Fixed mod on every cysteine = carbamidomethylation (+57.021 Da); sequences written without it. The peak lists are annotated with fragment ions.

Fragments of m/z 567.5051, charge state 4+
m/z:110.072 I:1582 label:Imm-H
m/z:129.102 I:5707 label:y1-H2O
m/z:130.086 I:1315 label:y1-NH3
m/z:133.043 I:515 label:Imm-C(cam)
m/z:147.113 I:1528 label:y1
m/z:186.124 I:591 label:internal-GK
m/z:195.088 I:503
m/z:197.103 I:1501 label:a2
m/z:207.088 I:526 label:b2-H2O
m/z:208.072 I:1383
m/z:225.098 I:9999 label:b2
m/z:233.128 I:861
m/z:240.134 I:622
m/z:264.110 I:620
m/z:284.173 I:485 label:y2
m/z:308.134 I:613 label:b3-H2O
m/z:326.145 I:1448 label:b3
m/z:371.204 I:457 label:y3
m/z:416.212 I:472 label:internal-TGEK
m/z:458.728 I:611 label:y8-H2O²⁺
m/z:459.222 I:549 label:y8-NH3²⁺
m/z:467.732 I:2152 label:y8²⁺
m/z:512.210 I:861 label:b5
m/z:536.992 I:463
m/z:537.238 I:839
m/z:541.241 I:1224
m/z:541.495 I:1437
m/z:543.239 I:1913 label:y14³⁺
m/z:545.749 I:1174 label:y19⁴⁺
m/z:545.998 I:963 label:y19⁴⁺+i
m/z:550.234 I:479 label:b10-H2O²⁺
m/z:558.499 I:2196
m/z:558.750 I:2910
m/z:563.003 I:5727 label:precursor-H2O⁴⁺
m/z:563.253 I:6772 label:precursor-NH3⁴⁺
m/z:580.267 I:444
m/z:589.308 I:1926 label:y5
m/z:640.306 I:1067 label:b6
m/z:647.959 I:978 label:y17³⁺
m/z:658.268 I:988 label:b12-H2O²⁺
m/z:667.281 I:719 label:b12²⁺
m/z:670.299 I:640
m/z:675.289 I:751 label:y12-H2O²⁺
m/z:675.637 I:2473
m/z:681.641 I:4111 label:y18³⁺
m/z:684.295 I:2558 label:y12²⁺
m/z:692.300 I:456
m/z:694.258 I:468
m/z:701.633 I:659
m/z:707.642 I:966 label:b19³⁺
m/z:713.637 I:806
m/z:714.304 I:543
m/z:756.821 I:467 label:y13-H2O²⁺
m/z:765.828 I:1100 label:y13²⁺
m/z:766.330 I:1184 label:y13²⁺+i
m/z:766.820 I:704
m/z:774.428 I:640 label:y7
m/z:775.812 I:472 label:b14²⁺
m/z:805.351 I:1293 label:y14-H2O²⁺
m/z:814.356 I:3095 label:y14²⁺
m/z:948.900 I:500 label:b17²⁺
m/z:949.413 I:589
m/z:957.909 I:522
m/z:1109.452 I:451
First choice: SHTGEKPYGCTDCGKAFSHK (0.99)
PTMs: only the fixed ones
Molecular formula: C95H143N29O32S2
Calculated mass: 2265.9895 Da
Mass error: +0.8 ppm
Bonds covered: 14 of 19
Precursor neutral mass: 2265.991 Da

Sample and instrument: Sample conditions: run type: standard. Fragmentation = HCD. These are synthetic peptides, not a digest.